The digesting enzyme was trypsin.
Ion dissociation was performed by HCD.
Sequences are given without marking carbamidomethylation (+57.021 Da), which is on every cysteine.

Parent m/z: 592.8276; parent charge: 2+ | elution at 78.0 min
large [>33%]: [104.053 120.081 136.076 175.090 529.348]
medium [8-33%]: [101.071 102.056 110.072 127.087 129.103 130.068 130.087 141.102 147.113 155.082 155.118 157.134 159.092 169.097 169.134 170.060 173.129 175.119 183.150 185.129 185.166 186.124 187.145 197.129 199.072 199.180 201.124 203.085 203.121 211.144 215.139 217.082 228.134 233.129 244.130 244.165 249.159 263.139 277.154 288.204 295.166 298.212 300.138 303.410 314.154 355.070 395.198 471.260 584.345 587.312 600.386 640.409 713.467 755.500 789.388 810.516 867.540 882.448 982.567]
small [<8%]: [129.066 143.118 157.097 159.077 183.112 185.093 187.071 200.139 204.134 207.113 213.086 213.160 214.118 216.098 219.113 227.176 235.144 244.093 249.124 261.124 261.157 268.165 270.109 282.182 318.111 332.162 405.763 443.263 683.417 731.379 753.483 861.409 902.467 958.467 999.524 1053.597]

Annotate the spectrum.
* 104.053 = imm. M
* 175.090 = a2
* 529.348 = y5
* 982.567 = y10
* 175.119 = y1
* 600.386 = y6
* 867.540 = y9
* 810.516 = y8
* 203.085 = b2
* 298.212 = int LLA
* 713.467 = y7
* 1053.597 = y11
* 318.111 = b3
* 270.109 = int DGP
* 244.093 = int ADG
* 405.763 = y8++
* 282.182 = int PLA
* 268.165 = int GPL

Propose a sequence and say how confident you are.
MADGPLAGLLAR
Certainty: 99%